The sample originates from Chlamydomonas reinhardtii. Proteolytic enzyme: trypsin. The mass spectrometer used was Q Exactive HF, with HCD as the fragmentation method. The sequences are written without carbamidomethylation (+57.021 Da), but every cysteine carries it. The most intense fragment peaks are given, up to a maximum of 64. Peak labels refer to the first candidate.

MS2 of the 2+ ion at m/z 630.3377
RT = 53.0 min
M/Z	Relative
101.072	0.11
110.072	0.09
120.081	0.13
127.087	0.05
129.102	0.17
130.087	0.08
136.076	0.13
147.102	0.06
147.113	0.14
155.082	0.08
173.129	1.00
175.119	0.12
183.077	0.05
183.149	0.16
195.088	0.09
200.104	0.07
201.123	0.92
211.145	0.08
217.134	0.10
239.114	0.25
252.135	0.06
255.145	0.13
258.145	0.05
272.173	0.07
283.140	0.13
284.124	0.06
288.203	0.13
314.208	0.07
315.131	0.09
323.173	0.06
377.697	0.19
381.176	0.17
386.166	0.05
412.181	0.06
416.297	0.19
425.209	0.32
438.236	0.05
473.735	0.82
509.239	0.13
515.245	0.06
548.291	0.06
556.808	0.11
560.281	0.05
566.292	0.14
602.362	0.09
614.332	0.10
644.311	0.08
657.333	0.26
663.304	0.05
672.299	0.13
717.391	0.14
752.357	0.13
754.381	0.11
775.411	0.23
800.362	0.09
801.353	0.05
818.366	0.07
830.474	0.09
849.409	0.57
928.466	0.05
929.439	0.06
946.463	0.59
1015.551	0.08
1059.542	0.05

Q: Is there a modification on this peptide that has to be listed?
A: No reportable modification.

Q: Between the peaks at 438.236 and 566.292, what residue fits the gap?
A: Subtraction gives 128.056, which matches the residue mass of glutamine (Q) (128.059).

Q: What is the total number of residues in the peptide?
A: Residues: 11.

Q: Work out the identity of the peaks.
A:
  173.129 a_2
  201.123 b_2
  473.735 y_8^2
  946.463 y_8
  849.409 y_7
  425.209 y_7^2
  381.176 int(PPAD)
  129.102 y_1-18
  183.149 int(LP-28)
  147.113 y_1
  566.292 y_4
  752.357 y_6
  509.239 int(PPADQ)
  136.076 imm(Y)
  672.299 int(PPADQY)
  101.072 imm(Q)
  315.131 int(ADQ)
  211.145 int(LP)
  130.087 y_1-17
  314.208 b_3
  929.439 y_8-17
  284.124 int(PAD)
  412.181 int(PADQ)
  1059.542 y_9
  438.236 y_3
  663.304 y_5-18
  258.145 y_2-17

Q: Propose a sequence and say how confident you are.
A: SILPPADQYQK
Confidence: firm, 99%

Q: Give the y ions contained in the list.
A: y1, y3, y4, y6, y7, y8 and y9.

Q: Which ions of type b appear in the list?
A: b2 and b3.

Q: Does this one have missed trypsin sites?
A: There are none.